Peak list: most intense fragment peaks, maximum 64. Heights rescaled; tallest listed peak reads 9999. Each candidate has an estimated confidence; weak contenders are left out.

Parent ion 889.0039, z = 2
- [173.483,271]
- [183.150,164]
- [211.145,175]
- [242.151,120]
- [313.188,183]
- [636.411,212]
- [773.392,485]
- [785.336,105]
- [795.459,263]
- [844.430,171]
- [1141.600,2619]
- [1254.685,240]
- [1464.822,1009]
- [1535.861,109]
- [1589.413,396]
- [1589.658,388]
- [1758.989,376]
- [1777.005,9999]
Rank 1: QLAPLLPSLAPSSARQGA - 90%
Modifications: none
Molecular formula: C78H133N23O24
Calculated mass: 1775.9894 Da
Precursor mass error: +2.2 ppm
Bond coverage: 6 of 17
Protein: Heterogeneous nuclear ribonucleoprotein D-like (HNRNPDL, O14979)
Organism: Homo sapiens
Neutral mass: 1775.993 Da
Order not shown by the fragments: Q1-L2, P4-L5, P7-L9, P11-A18
Peak identities:
m/z 242.151: b2
m/z 313.188: b3
m/z 636.411: b6
m/z 773.392: y8
m/z 844.430: y9
m/z 1141.600: y12
m/z 1254.685: y13
m/z 1464.822: y15
m/z 1535.861: y16
m/z 1777.005: precursor

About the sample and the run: The sample under study is from Homo sapiens. Conditions of this sample: run type: fraction series; strain: SK-N-MC expressing HLA-A*02:01; material: cells; health: Ewing sarcoma; treatment: untreated; extract: HLA class I peptides (bb7.2 immunoprecipitation); fraction: 6. Which protease was used? None; the peptides were measured undigested. The data come from Orbitrap Fusion.